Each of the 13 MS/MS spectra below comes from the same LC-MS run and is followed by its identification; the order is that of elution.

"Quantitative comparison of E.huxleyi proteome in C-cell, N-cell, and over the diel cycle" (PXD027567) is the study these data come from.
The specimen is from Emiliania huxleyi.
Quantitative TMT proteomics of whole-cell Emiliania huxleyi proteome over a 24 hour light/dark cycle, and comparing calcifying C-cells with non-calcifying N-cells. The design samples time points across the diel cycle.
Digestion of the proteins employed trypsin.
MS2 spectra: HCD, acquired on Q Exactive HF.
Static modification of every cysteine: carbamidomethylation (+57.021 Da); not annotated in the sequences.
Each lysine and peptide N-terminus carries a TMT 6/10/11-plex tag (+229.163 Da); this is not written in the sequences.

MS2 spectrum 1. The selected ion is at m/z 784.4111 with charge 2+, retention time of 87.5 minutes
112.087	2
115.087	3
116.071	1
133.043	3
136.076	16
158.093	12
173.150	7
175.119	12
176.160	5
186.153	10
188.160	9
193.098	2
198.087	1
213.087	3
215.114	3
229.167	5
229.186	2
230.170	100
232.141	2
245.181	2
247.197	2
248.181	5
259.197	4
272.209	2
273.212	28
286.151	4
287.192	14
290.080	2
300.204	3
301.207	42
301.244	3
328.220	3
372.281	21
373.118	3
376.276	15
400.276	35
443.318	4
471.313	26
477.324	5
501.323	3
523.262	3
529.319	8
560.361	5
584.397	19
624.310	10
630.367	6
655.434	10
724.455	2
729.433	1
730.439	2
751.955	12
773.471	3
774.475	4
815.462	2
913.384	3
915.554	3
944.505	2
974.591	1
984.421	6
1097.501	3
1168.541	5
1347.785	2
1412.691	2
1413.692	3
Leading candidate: AVALACETGYAGR
Est. probability: 0.99
PTMs: only the fixed ones
Bonds covered: 10 of 12
Peak labels: 112.087 imm(R-NH3) | 133.043 imm(C(cam)) | 136.076 imm(Y) | 158.093 y1-NH3+ | 175.119 y1+ | 215.114 y2-NH3+ | 230.170 tag ion | 232.141 y2+ | 273.212 a1+ | 286.151 y3-NH3+ | 290.080 internal CE | 301.207 b1+ | 372.281 a2+ | 400.276 b2+ | 443.318 a3+ | 471.313 b3+ | 523.262 y5+ | 584.397 b4+ | 624.310 y6+ | 655.434 b5+ | 815.462 b6+ | 913.384 y8+ | 944.505 b7+ | 984.421 y9+ | 1097.501 y10+ | 1168.541 y11+

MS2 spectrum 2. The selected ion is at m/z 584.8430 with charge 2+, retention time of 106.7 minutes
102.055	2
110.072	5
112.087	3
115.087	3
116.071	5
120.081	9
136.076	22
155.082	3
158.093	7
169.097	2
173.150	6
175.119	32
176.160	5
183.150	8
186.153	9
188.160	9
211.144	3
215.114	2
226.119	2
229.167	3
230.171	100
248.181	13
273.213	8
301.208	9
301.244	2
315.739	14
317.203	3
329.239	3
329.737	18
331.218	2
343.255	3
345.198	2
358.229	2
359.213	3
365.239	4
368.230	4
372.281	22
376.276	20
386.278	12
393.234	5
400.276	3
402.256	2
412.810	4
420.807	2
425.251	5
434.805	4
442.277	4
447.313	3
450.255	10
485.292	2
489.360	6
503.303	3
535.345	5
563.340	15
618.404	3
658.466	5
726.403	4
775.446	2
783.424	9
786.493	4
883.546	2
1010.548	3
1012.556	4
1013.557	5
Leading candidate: YGLYGPIR as its M+1 isotope
Est. probability: 0.98
PTMs: only the fixed ones
Bonds covered: 6 of 7
Peak labels: 112.087 imm(R-NH3) | 136.076 imm(Y) | 158.093 y1-NH3+ | 175.119 y1+ | 230.171 tag ion | 365.239 a1+ | 368.230 y3-NH3+ | 393.234 b1+ | 425.251 y4-NH3+ | 442.277 y4+ | 450.255 b2+ | 535.345 a3+ | 563.340 b3+ | 726.403 b4+ | 775.446 y7+ | 783.424 b5+

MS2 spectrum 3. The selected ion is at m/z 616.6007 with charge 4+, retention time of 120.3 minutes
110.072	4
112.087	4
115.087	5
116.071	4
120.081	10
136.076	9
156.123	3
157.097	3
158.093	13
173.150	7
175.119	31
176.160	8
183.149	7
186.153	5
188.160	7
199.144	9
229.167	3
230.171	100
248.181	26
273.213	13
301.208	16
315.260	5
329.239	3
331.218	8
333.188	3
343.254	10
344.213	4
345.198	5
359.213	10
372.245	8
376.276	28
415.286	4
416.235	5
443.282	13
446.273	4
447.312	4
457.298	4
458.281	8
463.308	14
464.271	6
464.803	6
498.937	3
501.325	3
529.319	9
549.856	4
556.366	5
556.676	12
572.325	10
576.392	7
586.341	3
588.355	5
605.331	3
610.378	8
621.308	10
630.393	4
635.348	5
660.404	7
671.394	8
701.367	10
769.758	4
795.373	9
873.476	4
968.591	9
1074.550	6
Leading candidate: AYSEDGKERPIQALIGTR as its M+1 isotope
Est. probability: 0.99
PTMs: only the fixed ones
Bonds covered: 10 of 17
Peak labels: 112.087 imm(R-NH3) | 136.076 imm(Y) | 158.093 y1-NH3+ | 175.119 y1+ | 230.171 tag ion | 273.213 a1+ | 301.208 b1+ | 333.188 y3+ | 446.273 y4+ | 464.271 b2+ | 498.937 b9+++ | 556.676 y13+++ | 605.331 b7++ | 630.393 y6+ | 635.348 b13+++ | 795.373 b5+ | 968.591 y9+

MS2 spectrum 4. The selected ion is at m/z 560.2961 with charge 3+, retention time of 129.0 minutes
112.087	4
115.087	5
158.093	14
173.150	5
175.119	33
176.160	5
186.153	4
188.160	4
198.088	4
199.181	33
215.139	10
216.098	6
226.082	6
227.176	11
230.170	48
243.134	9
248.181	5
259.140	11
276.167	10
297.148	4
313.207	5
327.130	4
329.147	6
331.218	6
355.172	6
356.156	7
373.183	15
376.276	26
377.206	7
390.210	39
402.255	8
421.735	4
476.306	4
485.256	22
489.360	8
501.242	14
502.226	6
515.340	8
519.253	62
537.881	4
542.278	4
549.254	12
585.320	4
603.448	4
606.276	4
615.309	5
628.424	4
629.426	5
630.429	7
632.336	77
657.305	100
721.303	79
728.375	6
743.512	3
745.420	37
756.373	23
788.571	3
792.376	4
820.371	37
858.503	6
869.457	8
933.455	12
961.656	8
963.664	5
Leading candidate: M(ox)GDGDVLLLENTR as its M+1 isotope
Est. probability: 0.99
PTMs: oxidation on M1
Bonds covered: 11 of 12
Peak labels: 112.087 imm(R-NH3) | 158.093 y1-NH3+ | 175.119 y1+ | 198.088 internal NT-H2O | 199.181 internal LL-CO | 215.139 internal LE-CO | 216.098 internal NT | 227.176 internal LL | 230.170 tag ion | 243.134 internal LE | 259.140 y2-NH3+ | 276.167 y2+ | 373.183 y3-NH3+ | 377.206 b1+ | 390.210 y3+ | 485.256 b3-CH4SO+ | 501.242 y4-H2O+ | 502.226 y4-NH3+ | 519.253 y4+ | 542.278 b4-CH4SO+ | 549.254 b3+ | 606.276 b4+ | 615.309 y5-NH3+ | 632.336 y5+ | 657.305 b5-CH4SO+ | 721.303 b5+ | 745.420 y6+ | 756.373 b6-CH4SO+ | 792.376 a6+ | 820.371 b6+ | 858.503 y7+ | 869.457 b7-CH4SO+ | 933.455 b7+

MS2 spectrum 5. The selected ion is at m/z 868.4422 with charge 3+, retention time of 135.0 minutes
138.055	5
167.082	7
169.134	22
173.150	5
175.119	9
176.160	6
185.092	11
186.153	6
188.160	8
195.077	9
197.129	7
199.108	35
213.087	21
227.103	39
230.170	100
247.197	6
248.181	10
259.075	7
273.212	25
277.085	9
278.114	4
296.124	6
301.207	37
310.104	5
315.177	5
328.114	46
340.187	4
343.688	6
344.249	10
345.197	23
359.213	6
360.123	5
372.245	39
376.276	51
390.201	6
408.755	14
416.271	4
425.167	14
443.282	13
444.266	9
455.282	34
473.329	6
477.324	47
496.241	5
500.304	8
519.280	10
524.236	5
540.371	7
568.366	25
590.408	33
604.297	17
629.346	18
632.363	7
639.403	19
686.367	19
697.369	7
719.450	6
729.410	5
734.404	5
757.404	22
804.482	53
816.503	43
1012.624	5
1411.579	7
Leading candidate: AAAGEGAM(ox)ETEPDDPVPEITK as its M+1 isotope
Est. probability: 0.98
PTMs: oxidation on M8
Bonds covered: 13 of 20
Peak labels: 230.170 tag ion | 273.212 a1+ | 301.207 b1+ | 328.114 internal PDD | 340.187 internal PEI | 344.249 a2+ | 372.245 b2+ | 376.276 y1+ | 408.755 y5++ | 425.167 internal PDDP | 443.282 b3+ | 477.324 y2+ | 500.304 b4+ | 524.236 internal PDDPV | 590.408 y3+ | 629.346 b5+ | 686.367 b6+ | 719.450 y4+ | 729.410 a7+ | 757.404 b7+ | 816.503 y5+ | 1012.624 y7+

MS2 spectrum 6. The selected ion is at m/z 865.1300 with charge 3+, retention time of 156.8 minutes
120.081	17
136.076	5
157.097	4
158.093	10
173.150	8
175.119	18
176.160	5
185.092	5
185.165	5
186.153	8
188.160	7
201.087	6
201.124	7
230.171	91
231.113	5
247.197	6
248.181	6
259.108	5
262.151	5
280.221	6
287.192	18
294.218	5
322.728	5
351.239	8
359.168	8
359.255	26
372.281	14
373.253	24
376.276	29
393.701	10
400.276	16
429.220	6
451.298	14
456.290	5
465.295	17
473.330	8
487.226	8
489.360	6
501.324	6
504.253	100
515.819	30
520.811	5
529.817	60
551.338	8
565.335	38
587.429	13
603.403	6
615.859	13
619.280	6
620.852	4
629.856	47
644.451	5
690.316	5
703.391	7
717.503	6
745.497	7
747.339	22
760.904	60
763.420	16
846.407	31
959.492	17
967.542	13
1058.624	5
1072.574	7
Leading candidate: KGTPSEAEFDIIVGADGANSR as its M+1 isotope
Est. probability: 0.99
PTMs: only the fixed ones
Bonds covered: 17 of 20
Peak labels: 120.081 imm(F) | 157.097 internal VG | 158.093 y1-NH3+ | 175.119 y1+ | 185.092 internal PS | 201.087 internal EA | 230.171 tag ion | 262.151 y2+ | 294.218 b1++ | 322.728 b2++ | 359.168 y3-NH3+ | 373.253 b3++ | 429.220 y4-H2O+ | 456.290 b5-H2O++ | 465.295 b5++ | 487.226 y5-NH3+ | 504.253 y5+ | 520.811 b6-H2O++ | 529.817 b6++ | 565.335 b7++ | 587.429 b1+ | 619.280 y6+ | 620.852 b8-H2O++ | 629.856 b8++ | 644.451 b2+ | 690.316 y7+ | 703.391 b9++ | 717.503 a3+ | 745.497 b3+ | 747.339 y8+ | 760.904 b10++ | 846.407 y9+ | 959.492 y10+ | 1058.624 b6+ | 1072.574 y11+

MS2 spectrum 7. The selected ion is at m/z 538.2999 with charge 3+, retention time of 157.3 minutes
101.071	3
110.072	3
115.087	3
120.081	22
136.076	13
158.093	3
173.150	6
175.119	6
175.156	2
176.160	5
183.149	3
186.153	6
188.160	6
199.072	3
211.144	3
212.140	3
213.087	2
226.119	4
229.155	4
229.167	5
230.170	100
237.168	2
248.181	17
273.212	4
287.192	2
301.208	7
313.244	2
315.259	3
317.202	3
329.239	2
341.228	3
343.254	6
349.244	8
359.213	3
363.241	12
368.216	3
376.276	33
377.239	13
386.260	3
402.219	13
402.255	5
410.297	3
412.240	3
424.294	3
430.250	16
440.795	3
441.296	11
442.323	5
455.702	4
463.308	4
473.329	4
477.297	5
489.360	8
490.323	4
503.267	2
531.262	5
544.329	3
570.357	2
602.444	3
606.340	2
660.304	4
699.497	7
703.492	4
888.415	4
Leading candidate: GDEELDTLIK, carrying a sodium ion in place of a proton (+21.982 Da) at an undetermined site
Est. probability: 0.90
Peak labels: 230.170 tag ion | 287.192 b1+ | 376.276 y1+ | 402.219 b2+ | 412.240 y5-NH3++ | 477.297 y6++ | 489.360 y2+ | 503.267 a3+ | 531.262 b3+ | 602.444 y3+ | 606.340 y8++ | 660.304 b4+ | 703.492 y4+

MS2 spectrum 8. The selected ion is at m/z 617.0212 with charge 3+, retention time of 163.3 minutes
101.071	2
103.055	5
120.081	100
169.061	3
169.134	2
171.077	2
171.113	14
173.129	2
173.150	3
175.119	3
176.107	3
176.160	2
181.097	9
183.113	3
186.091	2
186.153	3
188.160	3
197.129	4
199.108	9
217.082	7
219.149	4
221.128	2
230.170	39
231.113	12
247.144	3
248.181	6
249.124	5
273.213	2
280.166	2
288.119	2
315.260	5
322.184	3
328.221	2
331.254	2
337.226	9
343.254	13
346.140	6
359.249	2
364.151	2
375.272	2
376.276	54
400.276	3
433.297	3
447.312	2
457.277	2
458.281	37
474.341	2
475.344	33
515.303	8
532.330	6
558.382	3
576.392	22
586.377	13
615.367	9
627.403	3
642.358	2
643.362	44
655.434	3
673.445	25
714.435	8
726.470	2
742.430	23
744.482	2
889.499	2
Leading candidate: LN(deam)GQVFTDAPTVK
Est. probability: 0.99
PTMs: deamidation on N2
Bonds covered: 11 of 12
Peak labels: 101.071 imm(Q) | 120.081 imm(F) | 171.113 internal PT-CO | 181.097 internal PT-H2O | 199.108 internal PT | 217.082 internal TD | 219.149 internal VF-CO | 221.128 internal FT-CO | 230.170 tag ion | 231.113 internal FT-H2O | 247.144 internal VF | 249.124 internal FT | 288.119 internal TDA | 315.260 a1+ | 328.221 y4-H2O++ | 337.226 y4++ | 343.254 b1+ | 346.140 internal FTD-H2O | 359.249 y1-NH3+ | 364.151 internal FTD | 376.276 y1+ | 458.281 b2+ | 475.344 y2+ | 515.303 b3+ | 558.382 y3-H2O+ | 576.392 y3+ | 615.367 a4+ | 643.362 b4+ | 655.434 y4-H2O+ | 673.445 y4+ | 714.435 a5+ | 726.470 y5-H2O+ | 742.430 b5+ | 744.482 y5+ | 889.499 b6+

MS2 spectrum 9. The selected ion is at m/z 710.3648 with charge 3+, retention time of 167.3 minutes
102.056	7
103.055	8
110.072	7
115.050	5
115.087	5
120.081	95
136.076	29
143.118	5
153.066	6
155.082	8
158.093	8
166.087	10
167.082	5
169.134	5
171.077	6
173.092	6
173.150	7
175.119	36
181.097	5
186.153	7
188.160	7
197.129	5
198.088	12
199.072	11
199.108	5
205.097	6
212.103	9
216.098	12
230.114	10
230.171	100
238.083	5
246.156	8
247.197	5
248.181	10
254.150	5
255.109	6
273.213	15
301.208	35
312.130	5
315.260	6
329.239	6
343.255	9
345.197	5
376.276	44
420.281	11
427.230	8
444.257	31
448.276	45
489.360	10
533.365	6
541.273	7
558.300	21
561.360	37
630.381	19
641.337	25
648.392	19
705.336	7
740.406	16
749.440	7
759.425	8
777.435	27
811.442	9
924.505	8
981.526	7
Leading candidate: AFLSEFGGNTAVM(ox)NPTAR as its M+1 isotope
Est. probability: 0.99
PTMs: oxidation on M13
Bonds covered: 12 of 17
Peak labels: 102.056 imm(E) | 115.050 internal GG | 120.081 imm(F) | 155.082 internal TA-H2O | 158.093 y1-NH3+ | 173.092 internal TA | 175.119 y1+ | 181.097 internal PT-H2O | 198.088 internal NT-H2O | 199.108 internal PT | 205.097 internal FG | 212.103 internal NP | 216.098 internal NT | 230.171 tag ion | 246.156 y2+ | 273.213 a1+ | 301.208 b1+ | 420.281 a2+ | 427.230 y4-NH3+ | 444.257 y4+ | 448.276 b2+ | 533.365 a3+ | 541.273 y5-NH3+ | 558.300 y5+ | 561.360 b3+ | 630.381 b4-H2O+ | 641.337 y6-CH4SO+ | 648.392 b4+ | 705.336 y6+ | 740.406 y7-CH4SO+ | 749.440 a5+ | 759.425 b5-H2O+ | 777.435 b5+ | 811.442 y8-CH4SO+ | 924.505 b6+ | 981.526 b7+

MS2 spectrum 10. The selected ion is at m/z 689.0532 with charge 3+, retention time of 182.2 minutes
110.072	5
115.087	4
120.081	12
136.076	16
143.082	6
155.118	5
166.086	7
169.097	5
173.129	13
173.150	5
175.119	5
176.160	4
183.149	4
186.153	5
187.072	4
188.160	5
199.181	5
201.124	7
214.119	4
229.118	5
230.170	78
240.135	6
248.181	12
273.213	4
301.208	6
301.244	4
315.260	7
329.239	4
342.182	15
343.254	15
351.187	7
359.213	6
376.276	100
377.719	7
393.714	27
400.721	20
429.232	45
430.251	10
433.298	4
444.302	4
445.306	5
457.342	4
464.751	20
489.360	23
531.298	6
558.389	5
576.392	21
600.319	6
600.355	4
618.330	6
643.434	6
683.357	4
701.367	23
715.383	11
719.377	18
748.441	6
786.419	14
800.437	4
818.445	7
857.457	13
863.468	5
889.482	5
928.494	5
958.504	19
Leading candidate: AETSTVASLIN(deam)GDSIK
Est. probability: 0.90
PTMs: deamidation on N11
Bonds covered: 12 of 15
Peak labels: 230.170 tag ion | 273.213 a1+ | 301.208 b1+ | 376.276 y1+ | 429.232 internal SLIN(deam) | 430.251 b2+ | 489.360 y2+ | 531.298 b3+ | 576.392 y3+ | 600.319 b4-H2O+ | 618.330 b4+ | 701.367 b5-H2O+ | 719.377 b5+ | 748.441 y5+ | 800.437 b6-H2O+ | 818.445 b6+ | 863.468 y6+ | 889.482 b7+ | 958.504 b8-H2O+

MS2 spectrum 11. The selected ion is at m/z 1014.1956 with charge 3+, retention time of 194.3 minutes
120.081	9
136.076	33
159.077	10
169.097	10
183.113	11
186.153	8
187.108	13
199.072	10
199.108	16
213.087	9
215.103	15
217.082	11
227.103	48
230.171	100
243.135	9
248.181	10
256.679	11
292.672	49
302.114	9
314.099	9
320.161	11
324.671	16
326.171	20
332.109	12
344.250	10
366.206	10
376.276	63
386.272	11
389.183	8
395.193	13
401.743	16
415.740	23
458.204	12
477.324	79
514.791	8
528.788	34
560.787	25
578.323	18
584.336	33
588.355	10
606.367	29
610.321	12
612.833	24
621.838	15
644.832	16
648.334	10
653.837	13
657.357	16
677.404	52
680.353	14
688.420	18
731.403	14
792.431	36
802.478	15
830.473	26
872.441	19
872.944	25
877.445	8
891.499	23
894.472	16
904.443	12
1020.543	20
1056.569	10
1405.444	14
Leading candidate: RM(ox)DFVPEVSAVDTDVIEVDAETK as its M+1 isotope
Est. probability: 0.99
PTMs: oxidation on M2
Bonds covered: 14 of 22
Peak labels: 120.081 imm(F) | 230.171 tag ion | 314.099 internal DTD-H2O | 324.671 b3++ | 326.171 internal VPE | 332.109 internal DTD | 376.276 y1+ | 386.272 b1+ | 477.324 y2+ | 560.787 b7++ | 584.336 b3-CH4SO+ | 588.355 y3-H2O+ | 606.367 y3+ | 610.321 b8++ | 644.832 b9-H2O++ | 648.334 b3+ | 653.837 b9++ | 677.404 y4+ | 680.353 b10-H2O++ | 731.403 b4-CH4SO+ | 792.431 y5+ | 830.473 b5-CH4SO+ | 877.445 b5-NH3+ | 891.499 y6+ | 894.472 b5+ | 904.443 b14++ | 1020.543 y7+ | 1056.569 b7-CH4SO+

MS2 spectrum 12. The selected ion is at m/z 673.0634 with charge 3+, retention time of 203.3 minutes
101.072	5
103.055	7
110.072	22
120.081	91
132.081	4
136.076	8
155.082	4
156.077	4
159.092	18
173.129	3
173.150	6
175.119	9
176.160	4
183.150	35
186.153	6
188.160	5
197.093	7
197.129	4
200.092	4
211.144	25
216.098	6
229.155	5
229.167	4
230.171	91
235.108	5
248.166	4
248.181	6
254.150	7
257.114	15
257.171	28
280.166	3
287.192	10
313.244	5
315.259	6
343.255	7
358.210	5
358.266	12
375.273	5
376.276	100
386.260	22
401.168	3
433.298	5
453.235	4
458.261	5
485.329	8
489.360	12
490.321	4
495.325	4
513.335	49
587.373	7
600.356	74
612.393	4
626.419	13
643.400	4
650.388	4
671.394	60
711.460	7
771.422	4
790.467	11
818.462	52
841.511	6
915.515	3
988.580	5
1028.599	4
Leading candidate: GVVDAFPLFSQIHK as its M+1 isotope
Est. probability: 0.99
PTMs: only the fixed ones
Bonds covered: 12 of 13
Peak labels: 101.072 imm(Q) | 110.072 imm(H) | 120.081 imm(F) | 183.150 internal PL-CO | 211.144 internal PL | 216.098 internal SQ | 230.171 tag ion | 235.108 internal FS | 257.171 y2++ | 287.192 b1+ | 358.210 internal FPL | 358.266 a2+ | 376.276 y1+ | 386.260 b2+ | 485.329 b3+ | 495.325 y2-H2O+ | 513.335 y2+ | 600.356 b4+ | 626.419 y3+ | 643.400 a5+ | 671.394 b5+ | 790.467 a6+ | 818.462 b6+ | 841.511 y5+ | 915.515 b7+ | 988.580 y6+ | 1028.599 b8+

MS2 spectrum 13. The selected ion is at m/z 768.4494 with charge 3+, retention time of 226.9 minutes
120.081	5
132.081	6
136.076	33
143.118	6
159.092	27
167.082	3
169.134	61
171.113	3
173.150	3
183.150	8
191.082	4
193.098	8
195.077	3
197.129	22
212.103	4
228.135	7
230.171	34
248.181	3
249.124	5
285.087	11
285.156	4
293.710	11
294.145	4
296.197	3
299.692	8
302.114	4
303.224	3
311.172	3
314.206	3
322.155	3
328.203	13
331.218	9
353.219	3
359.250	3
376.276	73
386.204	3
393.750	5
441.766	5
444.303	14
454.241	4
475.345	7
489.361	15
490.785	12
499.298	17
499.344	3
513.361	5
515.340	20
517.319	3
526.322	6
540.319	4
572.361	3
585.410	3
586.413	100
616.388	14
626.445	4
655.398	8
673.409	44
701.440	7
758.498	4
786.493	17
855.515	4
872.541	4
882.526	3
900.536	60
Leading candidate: TLATGLNPVVGYWDPLK as its M+1 isotope
Est. probability: 0.99
PTMs: only the fixed ones
Bonds covered: 11 of 16
Peak labels: 136.076 imm(Y) | 143.118 internal GL-CO | 159.092 imm(W) | 169.134 internal PV-CO | 171.113 internal GL | 197.129 internal PV | 212.103 internal NP | 228.135 internal LN | 230.171 tag ion | 285.156 internal GLN | 293.710 y3++ | 296.197 internal PVV | 302.114 internal WD | 303.224 a1+ | 311.172 internal NPV | 331.218 b1+ | 353.219 internal PVVG | 359.250 y1-NH3+ | 376.276 y1+ | 386.204 internal TGLN | 444.303 b2+ | 489.361 y2+ | 515.340 b3+ | 586.413 y3+ | 616.388 b4+ | 655.398 b5-H2O+ | 673.409 b5+ | 701.440 y4+ | 758.498 a6+ | 786.493 b6+ | 872.541 a7+ | 882.526 b7-H2O+ | 900.536 b7+